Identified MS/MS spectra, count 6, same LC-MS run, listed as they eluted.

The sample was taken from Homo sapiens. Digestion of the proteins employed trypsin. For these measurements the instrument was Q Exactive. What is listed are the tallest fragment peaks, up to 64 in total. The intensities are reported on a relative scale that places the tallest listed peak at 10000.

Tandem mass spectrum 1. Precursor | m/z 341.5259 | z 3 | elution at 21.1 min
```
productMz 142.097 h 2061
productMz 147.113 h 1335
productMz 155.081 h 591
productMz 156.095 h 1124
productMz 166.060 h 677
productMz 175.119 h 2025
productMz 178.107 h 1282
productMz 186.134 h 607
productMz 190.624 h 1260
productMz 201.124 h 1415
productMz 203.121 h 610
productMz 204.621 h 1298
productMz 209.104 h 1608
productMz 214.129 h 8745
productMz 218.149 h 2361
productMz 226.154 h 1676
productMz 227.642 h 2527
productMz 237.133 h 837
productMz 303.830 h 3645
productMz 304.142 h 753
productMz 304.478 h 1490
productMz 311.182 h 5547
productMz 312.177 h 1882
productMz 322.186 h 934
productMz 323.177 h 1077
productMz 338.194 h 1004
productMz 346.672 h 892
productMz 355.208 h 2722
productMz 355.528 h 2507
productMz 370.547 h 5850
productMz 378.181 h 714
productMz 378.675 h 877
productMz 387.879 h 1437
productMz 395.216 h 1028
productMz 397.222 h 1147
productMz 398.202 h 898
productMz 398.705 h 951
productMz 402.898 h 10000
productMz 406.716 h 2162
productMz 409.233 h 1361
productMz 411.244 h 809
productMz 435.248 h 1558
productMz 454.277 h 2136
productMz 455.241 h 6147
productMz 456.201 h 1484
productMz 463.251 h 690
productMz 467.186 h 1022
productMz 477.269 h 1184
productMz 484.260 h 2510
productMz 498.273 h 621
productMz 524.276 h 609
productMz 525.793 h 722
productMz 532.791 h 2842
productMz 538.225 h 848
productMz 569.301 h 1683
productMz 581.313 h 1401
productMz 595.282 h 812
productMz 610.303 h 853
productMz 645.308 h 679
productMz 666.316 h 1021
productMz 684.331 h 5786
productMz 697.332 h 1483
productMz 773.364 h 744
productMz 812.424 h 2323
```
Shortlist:
1. LPKDDVHAK (secure)
Elemental formula: C45H75N13O14
Precursor mass error: +0.2 ppm
Share of listed intensity explained: 30%
Cleavages seen: 7 of 8
Source protein: DNA-dependent protein kinase catalytic subunit (PRKDC, P78527)
Protein's organism: Homo sapiens
Annotation:
| m/z | ion |
|---|---|
| 147.11 | y1 |
| 218.15 | y2 |
| 355.21 | y3 |
| 178.11 | y3++ |
| 454.28 | y4 |
| 227.64 | y4++ |
| 684.33 | y6 |
| 812.42 | y7 |
| 406.72 | y7++ |
| 455.24 | y8++ |
| 303.83 | y8+++ |
| 201.12 | y2-NH3 |
| 666.32 | y6-H2O |
| 398.20 | y7-NH3++ |
| 467.19 | DDVH internal |

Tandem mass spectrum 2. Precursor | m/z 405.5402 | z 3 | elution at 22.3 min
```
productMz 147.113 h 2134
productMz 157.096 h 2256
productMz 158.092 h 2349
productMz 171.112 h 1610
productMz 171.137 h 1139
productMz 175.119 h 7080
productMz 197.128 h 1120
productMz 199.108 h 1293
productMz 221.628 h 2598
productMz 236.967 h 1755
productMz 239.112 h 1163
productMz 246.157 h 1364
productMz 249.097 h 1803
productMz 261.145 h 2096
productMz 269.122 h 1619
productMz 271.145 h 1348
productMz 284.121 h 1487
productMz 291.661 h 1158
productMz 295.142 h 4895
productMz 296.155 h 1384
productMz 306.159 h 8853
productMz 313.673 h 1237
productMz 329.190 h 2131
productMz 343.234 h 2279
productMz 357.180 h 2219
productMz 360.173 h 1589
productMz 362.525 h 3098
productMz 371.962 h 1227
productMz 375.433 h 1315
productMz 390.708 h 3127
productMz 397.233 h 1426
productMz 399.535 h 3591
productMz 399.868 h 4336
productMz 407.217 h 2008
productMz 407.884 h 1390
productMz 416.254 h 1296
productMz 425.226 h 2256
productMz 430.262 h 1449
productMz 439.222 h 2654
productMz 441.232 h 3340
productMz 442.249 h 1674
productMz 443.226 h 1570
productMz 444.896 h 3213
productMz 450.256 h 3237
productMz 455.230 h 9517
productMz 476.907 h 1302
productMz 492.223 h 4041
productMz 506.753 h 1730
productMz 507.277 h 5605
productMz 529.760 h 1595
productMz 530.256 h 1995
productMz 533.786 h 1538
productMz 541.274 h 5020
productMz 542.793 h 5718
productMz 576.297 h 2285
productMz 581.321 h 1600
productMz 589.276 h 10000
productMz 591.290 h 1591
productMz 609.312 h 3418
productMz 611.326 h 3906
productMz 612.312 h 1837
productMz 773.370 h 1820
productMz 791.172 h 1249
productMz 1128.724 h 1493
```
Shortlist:
1. ERRPSPGEMR (secure)
Elemental formula: C48H83N19O16S
Precursor mass error: +0.1 ppm
Share of listed intensity explained: 43%
Cleavages seen: 7 of 9
Source protein: Phostensin (PPP1R18, Q6NYC8)
Protein's organism: Homo sapiens
Annotation:
| m/z | ion |
|---|---|
| 175.12 | y1 |
| 306.16 | y2 |
| 492.22 | y4 |
| 589.28 | y5 |
| 295.14 | y5++ |
| 362.53 | y9+++ |
| 442.25 | b3 |
| 221.63 | b3++ |
| 313.67 | b5++ |
| 390.71 | b7++ |
| 455.23 | b8++ |
| 158.09 | y1-NH3 |
| 269.12 | b2-NH3 |
| 425.23 | b3-NH3 |
| 609.31 | b5-NH3 |
| 399.54 | precursor-H2O+++ |
| 399.87 | precursor-NH3+++ |

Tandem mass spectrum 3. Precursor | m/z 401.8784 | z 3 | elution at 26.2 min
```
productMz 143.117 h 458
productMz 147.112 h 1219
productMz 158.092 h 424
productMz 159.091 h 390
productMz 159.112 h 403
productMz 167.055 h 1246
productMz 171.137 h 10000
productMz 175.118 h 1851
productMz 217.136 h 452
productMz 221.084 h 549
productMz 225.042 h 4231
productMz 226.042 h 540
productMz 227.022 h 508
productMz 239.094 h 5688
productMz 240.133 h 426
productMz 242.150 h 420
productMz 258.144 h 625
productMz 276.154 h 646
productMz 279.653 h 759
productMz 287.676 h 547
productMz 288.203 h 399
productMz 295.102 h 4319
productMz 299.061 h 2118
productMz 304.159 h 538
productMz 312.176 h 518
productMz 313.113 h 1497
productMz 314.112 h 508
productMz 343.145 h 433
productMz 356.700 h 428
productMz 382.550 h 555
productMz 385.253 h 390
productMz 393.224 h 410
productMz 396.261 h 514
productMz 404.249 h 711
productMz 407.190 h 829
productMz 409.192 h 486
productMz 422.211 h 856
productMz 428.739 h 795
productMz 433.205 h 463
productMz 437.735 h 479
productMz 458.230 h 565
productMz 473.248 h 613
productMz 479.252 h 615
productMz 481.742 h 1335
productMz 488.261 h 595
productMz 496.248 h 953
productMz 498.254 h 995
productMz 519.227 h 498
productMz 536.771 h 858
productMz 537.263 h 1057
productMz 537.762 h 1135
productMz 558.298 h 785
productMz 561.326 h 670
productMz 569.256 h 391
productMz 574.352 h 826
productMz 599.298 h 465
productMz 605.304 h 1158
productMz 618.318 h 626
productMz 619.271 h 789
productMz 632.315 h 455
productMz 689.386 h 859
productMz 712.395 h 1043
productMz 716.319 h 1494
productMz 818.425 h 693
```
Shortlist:
1. LQGSEDGLKEK (probable)
Elemental formula: C50H86N14O20
Precursor mass error: -0.8 ppm
Share of listed intensity explained: 16%
Cleavages seen: 7 of 10
Source protein: RUN and FYVE domain-containing protein 2 (RUFY2, Q8WXA3)
Protein's organism: Homo sapiens
Annotation:
| m/z | ion |
|---|---|
| 147.11 | y1 |
| 276.15 | y2 |
| 404.25 | y3 |
| 574.35 | y5 |
| 287.68 | y5++ |
| 689.39 | y6 |
| 818.43 | y7 |
| 481.74 | y9++ |
| 242.15 | b2 |
| 258.14 | y2-H2O |
| 536.77 | y10-H2O++ |
| 537.26 | y10-NH3++ |
| 537.76 | y10-NH3++ iso1 |

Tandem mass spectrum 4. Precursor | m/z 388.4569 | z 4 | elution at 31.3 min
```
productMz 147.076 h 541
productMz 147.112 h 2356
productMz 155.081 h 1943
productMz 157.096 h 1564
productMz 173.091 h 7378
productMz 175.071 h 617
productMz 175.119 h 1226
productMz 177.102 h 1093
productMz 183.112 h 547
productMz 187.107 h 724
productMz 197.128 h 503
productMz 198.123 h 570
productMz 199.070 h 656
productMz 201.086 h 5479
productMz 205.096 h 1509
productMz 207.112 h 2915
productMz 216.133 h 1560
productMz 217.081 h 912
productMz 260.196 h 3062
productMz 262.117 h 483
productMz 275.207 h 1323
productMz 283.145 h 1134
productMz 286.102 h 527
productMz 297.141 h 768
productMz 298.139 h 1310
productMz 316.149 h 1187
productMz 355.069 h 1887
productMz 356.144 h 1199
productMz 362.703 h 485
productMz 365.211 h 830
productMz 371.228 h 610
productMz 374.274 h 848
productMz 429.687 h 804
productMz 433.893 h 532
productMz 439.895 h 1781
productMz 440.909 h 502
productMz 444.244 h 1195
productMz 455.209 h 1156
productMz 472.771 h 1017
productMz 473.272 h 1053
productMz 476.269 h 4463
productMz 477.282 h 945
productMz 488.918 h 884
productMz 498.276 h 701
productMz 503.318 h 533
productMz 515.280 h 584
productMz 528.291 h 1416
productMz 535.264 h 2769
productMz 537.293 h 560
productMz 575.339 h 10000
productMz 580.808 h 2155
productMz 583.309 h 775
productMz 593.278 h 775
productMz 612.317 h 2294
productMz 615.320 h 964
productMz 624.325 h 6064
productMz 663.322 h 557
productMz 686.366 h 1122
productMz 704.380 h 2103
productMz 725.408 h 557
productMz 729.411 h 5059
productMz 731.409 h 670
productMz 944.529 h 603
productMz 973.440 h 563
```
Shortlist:
1. FGVSSESKPEEVKK (secure)
Elemental formula: C68H111N17O24
Precursor mass error: -0.2 ppm
Share of listed intensity explained: 30%
Cleavages seen: 10 of 13
Source protein: Nuclear pore complex protein Nup153 (NUP153, P49790)
Protein's organism: Homo sapiens
Annotation:
| m/z | ion |
|---|---|
| 147.11 | y1 |
| 275.21 | y2 |
| 374.27 | y3 |
| 503.32 | y4 |
| 729.41 | y6 |
| 365.21 | y6++ |
| 944.53 | y8 |
| 472.77 | y8++ |
| 537.29 | y9++ |
| 580.81 | y10++ |
| 624.33 | y11++ |
| 205.10 | b2 |
| 528.29 | y9-H2O++ |
| 615.32 | y11-H2O++ |
| 177.10 | a2 |
| 356.14 | PEE internal |
| 455.21 | PEEV internal |
| 583.31 | PEEVK internal |
| 473.27 | y8++ iso1 |

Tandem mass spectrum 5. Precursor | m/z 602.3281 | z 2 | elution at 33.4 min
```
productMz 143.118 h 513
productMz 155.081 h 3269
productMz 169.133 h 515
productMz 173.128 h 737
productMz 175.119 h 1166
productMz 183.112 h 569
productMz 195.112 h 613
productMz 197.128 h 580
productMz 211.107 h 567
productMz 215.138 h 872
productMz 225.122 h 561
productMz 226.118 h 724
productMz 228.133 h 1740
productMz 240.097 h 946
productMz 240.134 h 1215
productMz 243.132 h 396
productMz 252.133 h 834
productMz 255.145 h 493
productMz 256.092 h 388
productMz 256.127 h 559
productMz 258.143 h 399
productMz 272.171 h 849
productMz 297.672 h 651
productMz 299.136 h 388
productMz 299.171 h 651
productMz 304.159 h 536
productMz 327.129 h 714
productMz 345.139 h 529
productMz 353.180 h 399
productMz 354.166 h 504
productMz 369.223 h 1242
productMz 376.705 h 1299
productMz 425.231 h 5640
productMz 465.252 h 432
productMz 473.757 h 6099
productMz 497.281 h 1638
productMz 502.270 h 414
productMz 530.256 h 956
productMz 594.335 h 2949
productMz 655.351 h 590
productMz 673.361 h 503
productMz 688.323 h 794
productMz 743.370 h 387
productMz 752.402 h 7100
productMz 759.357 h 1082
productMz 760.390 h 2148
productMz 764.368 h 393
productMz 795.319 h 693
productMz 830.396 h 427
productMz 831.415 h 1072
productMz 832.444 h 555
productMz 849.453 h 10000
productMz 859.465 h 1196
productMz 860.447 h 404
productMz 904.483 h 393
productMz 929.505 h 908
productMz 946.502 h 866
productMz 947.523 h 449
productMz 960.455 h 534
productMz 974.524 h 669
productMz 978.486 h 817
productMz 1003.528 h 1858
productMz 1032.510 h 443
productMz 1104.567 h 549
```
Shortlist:
1. VTGPPPGTPQPR (probable)
Elemental formula: C53H86N16O16
Precursor mass error: +0.7 ppm
Share of listed intensity explained: 61%
Cleavages seen: 9 of 11
Annotation:
| m/z | ion |
|---|---|
| 175.12 | y1 |
| 272.17 | y2 |
| 497.28 | y4 |
| 655.35 | y6 |
| 752.40 | y7 |
| 376.71 | y7++ |
| 849.45 | y8 |
| 425.23 | y8++ |
| 946.50 | y9 |
| 473.76 | y9++ |
| 1003.53 | y10 |
| 502.27 | y10++ |
| 1104.57 | y11 |
| 258.14 | b3 |
| 255.15 | y2-NH3 |
| 183.11 | b2-H2O |
| 240.13 | b3-H2O |
| 173.13 | a2 |
| 155.08 | GP internal |
| 195.11 | PP internal |
| 226.12 | PQ internal |
| 252.13 | GPP internal |
| 256.13 | TGP internal |
| 353.18 | TGPP internal |

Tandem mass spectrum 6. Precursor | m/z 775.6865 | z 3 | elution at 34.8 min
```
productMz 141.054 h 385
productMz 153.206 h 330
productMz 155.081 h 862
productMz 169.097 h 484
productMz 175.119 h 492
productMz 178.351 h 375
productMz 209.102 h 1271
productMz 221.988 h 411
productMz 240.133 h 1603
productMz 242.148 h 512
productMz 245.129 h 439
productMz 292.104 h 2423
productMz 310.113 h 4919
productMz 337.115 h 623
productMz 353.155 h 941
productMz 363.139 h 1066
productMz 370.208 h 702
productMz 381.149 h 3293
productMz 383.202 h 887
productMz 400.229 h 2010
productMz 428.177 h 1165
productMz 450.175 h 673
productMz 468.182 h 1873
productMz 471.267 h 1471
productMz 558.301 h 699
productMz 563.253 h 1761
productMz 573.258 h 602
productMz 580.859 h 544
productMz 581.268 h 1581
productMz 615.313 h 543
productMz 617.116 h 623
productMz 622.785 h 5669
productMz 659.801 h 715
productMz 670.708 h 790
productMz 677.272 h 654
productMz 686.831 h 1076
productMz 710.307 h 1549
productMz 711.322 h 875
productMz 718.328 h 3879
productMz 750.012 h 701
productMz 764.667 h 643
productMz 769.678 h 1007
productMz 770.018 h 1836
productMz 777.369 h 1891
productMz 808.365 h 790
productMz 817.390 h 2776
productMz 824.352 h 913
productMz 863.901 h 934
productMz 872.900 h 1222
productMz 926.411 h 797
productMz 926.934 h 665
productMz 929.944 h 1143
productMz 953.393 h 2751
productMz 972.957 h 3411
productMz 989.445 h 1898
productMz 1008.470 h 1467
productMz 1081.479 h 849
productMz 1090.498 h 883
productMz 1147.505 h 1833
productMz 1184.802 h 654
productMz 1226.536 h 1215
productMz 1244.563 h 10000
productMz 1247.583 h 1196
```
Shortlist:
1. GDHASLENEKPGTGDVC(+57.02)SAPAGR (secure)
Elemental formula: C93H149N31O37S
Precursor mass error: -3.2 ppm
Share of listed intensity explained: 83%
Cleavages seen: 17 of 22
Source protein: Raftlin (RFTN1, Q14699)
Protein's organism: Homo sapiens
Annotation:
| m/z | ion |
|---|---|
| 175.12 | y1 |
| 400.23 | y4 |
| 471.27 | y5 |
| 558.30 | y6 |
| 718.33 | y7 |
| 817.39 | y8 |
| 989.45 | y10 |
| 1090.50 | y11 |
| 1147.51 | y12 |
| 1244.56 | y13 |
| 622.79 | y13++ |
| 686.83 | y14++ |
| 808.37 | y16++ |
| 872.90 | y17++ |
| 972.96 | y19++ |
| 1008.47 | y20++ |
| 310.11 | b3 |
| 381.15 | b4 |
| 468.18 | b5 |
| 581.27 | b6 |
| 710.31 | b7 |
| 824.35 | b8 |
| 953.39 | b9 |
| 1081.48 | b10 |
| 383.20 | y4-NH3 |
| 1226.54 | y13-H2O |
| 863.90 | y17-H2O++ |
| 292.10 | b3-H2O |
| 363.14 | b4-H2O |
| 450.18 | b5-H2O |
| 563.25 | b6-H2O |
| 659.80 | b13-H2O++ |
| 353.16 | a4 |
| 769.68 | precursor-H2O+++ |
| 770.02 | precursor-NH3+++ |
| 155.08 | PG internal |
| 169.10 | AP internal |
| 209.10 | HA internal |
| 240.13 | APA internal |
| 428.18 | PGTGD internal |